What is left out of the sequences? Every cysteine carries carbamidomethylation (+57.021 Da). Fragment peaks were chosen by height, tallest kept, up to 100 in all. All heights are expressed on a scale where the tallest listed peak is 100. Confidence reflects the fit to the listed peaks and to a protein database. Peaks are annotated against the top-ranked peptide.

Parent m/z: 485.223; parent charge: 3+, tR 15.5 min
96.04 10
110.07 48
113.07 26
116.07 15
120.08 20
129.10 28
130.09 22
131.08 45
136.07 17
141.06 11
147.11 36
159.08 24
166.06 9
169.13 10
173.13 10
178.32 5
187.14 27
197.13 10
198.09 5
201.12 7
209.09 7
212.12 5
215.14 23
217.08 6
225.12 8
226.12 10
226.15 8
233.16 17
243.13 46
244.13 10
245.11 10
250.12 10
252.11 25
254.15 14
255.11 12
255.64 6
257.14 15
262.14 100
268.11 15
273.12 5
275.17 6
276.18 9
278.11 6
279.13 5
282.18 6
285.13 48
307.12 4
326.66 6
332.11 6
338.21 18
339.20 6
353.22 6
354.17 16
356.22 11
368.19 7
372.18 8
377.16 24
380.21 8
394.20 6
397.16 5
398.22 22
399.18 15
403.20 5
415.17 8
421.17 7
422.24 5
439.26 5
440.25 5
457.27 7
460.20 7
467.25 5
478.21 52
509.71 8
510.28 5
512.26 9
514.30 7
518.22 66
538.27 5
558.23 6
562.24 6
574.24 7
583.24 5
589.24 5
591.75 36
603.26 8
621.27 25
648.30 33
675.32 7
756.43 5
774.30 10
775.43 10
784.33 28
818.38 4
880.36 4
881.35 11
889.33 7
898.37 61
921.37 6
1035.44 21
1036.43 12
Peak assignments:
  262.14 y2
  518.22 y8++
  898.37 y7
  478.21 y4
  110.07 H immonium
  285.13 int(FH)
  131.08 a2
  147.11 y1
  591.75 y9++
  648.30 y10++
  784.33 y6
  129.10 y1-H2O
  187.14 int(TL-CO)
  621.27 y5
  252.11 int(HN)
  159.08 b2
  377.16 y3
  215.14 int(TL)
  398.22 int(LFH)
  130.09 y1-NH3
  1035.44 y8
  120.08 F immonium
  136.07 Y immonium
  257.14 int(FH-CO)
  399.18 int(FHN)
  254.15 b3-H2O
  141.06 b2-H2O
  881.35 y7-NH3
  197.13 int(TL-H2O)
  245.11 y2-NH3
  250.12 int(NY-CO)
  244.13 y2-H2O
  512.26 int(LFHN)
  603.26 y5-H2O
  415.17 int(HNY)
  509.71 y8-NH3++
  421.17 int(NYE(+14.02))
  460.20 y4-H2O
  326.66 b6-H2O++
  278.11 int(NY)
  558.23 int(HNYE(+14.02))
  332.11 int(TDD)
  217.08 int(TD)
  562.24 int(FHNY)
  583.24 y9-NH3++
  538.27 b5-H2O
  880.36 y7-H2O
Best candidate: GTLFHNYE(+14.02)TDDK, 0.90
Calculated monoisotopic mass: 1452.6521 Da | Share of listed intensity explained: 69% | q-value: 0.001 | Observed mass: 1452.647 Da

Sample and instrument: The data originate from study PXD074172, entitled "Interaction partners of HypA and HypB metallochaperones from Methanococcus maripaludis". Sample organism: Methanococcus maripaludis. Sample details: material: Strep-Tactin affinity-purified protein complexes. Digest: trypsin. Instrument: Orbitrap Fusion Lumos.